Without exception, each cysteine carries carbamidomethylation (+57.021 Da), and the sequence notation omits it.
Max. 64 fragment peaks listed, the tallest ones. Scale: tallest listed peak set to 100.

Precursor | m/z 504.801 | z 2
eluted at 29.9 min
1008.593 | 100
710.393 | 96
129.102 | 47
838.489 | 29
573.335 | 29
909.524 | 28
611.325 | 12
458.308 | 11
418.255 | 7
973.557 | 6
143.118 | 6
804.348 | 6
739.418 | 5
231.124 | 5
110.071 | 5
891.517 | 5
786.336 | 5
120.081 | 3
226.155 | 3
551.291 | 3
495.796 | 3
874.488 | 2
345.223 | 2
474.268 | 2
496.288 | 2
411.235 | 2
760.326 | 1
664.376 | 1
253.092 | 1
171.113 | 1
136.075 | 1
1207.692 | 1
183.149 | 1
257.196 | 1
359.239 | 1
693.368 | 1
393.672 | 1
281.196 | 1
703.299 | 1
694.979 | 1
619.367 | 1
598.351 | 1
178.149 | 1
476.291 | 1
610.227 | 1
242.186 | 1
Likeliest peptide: GLKHDIARV (99%)
Calculated mass: 1007.5876 Da | Intensity explained: 69% | Bonds covered: 7 of 8 | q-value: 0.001 | Observed mass: 1007.587 Da
Peak labels: 1008.593 is precursor, 710.393 is y6, 838.489 is y7, 573.335 is y5, 458.308 is y4, 418.255 is b4-H2O, 143.118 is a2, 110.071 is Imm-H, 891.517 is b8, 551.291 is b5, 495.796 is precursor-H2O^2, 874.488 is b8-NH3, 345.223 is y3, 496.288 is precursor-NH3^2, 411.235 is y7-NH3^2, 664.376 is b6, 253.092 is int. HD, 171.113 is b2, 693.368 is y6-NH3, 281.196 is b3-H2O, 476.291 is y8^2, 242.186 is int. LK

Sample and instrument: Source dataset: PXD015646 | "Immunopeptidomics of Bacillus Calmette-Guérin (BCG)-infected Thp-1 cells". Digestion: none; peptides measured without protease treatment. Measurements were performed with Orbitrap Fusion Lumos as the instrument.